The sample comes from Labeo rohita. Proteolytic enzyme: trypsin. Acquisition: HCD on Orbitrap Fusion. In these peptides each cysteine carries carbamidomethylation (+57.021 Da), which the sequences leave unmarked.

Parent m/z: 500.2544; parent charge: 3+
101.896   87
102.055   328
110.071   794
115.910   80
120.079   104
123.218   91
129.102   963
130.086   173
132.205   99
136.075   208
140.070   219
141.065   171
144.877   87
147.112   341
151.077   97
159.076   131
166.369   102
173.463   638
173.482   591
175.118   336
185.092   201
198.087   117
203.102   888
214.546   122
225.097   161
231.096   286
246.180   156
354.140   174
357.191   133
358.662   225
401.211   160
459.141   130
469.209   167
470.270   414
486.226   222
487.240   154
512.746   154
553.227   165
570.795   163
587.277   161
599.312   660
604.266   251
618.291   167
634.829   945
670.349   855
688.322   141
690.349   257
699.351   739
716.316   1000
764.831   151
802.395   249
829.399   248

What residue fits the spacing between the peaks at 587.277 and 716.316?
The residue matching the gap of 129.039 is glutamate (E), residue mass 129.043.

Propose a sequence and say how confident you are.
TEERAELAESHVK (firm, 99%)

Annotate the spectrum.
147.112 (y1 +K); 246.180 (y2 +V); 470.270 (y4 +SH); 599.312 (y5 +E); 670.349 (y6 +A); 634.829 (y11^2); 699.351 (y12^2 +E); 231.096 (b2 +TE); 587.277 (b5 +ERA); 716.316 (b6 +E); 358.662 (b6^2); 829.399 (b7 +L); 129.102 (y1-H2O); 130.086 (y1-NH3); 690.349 (y12-H2O^2); 203.102 (a2); 688.322 (a6); 225.097 (SH internal); 354.140 (ESH internal); 486.226 (EERA internal); 102.055 (imm. E); 110.071 (imm. H)

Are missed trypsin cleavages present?
The missed-cleavage count is 1, with no cut after R4.

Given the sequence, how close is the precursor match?
Using the theoretical m/z of 500.2547, one obtains an error of -0.6 ppm.

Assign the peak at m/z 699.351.
m/z 699.351 is labelled y12^2, which refers to the last 12 residues (EERAELAESHVK), charge 2+.

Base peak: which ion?
m/z 716.316 represents b6, namely the first 6 residues (TEERAE), charge 1+.